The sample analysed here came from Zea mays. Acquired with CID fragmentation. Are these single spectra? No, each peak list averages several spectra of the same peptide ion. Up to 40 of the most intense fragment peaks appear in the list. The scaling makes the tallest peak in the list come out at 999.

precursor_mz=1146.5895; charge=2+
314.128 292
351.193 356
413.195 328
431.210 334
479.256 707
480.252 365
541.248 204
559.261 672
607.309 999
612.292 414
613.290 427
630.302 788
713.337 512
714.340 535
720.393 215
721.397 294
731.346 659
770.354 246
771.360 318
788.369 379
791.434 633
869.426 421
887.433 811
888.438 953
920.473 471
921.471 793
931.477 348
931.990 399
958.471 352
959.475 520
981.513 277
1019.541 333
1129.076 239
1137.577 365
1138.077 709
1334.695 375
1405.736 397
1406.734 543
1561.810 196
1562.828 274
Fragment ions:
b3-H2O+: 314.128
y3+: 351.193
b4-H2O+: 413.195
b4+: 431.210
y5+: 479.256
y5+ iso1: 480.252
b5-H2O+: 541.248
b5+: 559.261
y6+: 607.309
b6-H2O+: 612.292
b6+: 630.302
b7-H2O+: 713.337
y7+: 720.393
b7+: 731.346
b8-H2O+: 770.354
b8+: 788.369
y8+: 791.434
b9-H2O+: 869.426
b9+: 887.433
y9+: 920.473
y19++: 931.477
y19++ iso1: 931.990
b10+: 958.471
y10+: 1019.541
p-H2O++: 1137.577
p-NH3++: 1138.077
y13+: 1334.695
y14+: 1405.736
y14+ iso1: 1406.734
y16+: 1561.810
y16+ iso1: 1562.828
Rank 1: ETTVQATGVASN[Deamidated]LVEAIQGAGFK
Confidence in the match: very strong
Calculated mass: 2291.1645 Da | Residues the ladder does not order: E1-V4, S11-L13, G19-A20, G21-K23